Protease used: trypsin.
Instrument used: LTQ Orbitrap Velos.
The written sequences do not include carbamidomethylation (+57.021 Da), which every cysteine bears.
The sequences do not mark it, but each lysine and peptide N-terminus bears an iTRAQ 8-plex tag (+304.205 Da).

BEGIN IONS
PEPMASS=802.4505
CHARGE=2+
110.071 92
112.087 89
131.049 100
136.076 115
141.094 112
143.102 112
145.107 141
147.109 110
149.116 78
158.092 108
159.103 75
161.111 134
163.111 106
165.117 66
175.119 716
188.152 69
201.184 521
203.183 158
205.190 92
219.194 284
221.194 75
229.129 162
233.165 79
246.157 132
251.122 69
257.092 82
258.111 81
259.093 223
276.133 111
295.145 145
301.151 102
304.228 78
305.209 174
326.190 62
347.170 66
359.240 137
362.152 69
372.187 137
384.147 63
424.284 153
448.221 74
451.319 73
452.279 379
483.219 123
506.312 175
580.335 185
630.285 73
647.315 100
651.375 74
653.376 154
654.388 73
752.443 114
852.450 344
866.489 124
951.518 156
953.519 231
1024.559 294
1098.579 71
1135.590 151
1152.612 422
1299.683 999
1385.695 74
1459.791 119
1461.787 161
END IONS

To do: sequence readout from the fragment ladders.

Neutral precursor mass: 1602.886 Da, from m/z 802.4505 at charge 2+.

y-ion ladder, read starting at the C-terminus, from H2O plus a proton (19.018):
y1 175.119: +156.101 = R
y2 246.157: +71.038 = A
y3 359.240: +113.083 = L/I
y4 506.312: +147.072 = F
y5 653.376: +147.064 = F
y6 752.443: +99.067 = V
y7 866.489: +114.046 = N
y8 953.519: +87.030 = S
y9 1024.559: +71.040 = A
y10 1152.612: +128.053 = Q
What remains between the final y ion and the whole peptide (MH+)? 451.28 = F with the terminal +304.21

b series | from N-terminus | start H+ (1.007):
b1 452.279: +451.272 = F with the terminal +304.21
b2 580.335: +128.056 = Q
b3 651.375: +71.040 = A
b5 852.450: +201.075 = a gap consistent with N + S
b6 951.518: +99.068 = V
b7 1098.579: +147.061 = F

Record: peptide FQASNVFFIAR, matched; mass 1602.883 Da, calculated. These steps cannot tell L from I.

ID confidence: confident
Peak labels: 112.087 immonium R-NH3, 158.092 y1-NH3, 175.119 y1, 229.129 y2-NH3, 246.157 y2, 295.145 internal FF, 301.151 internal SNV, 359.240 y3, 372.187 internal ASNV, 424.284 a1, 448.221 internal SNVF, 452.279 b1, 506.312 y4, 580.335 b2, 651.375 b3, 653.376 y5, 752.443 y6, 852.450 b5, 866.489 y7, 951.518 b6, 953.519 y8, 1024.559 y9, 1098.579 b7, 1135.590 y10-NH3, 1152.612 y10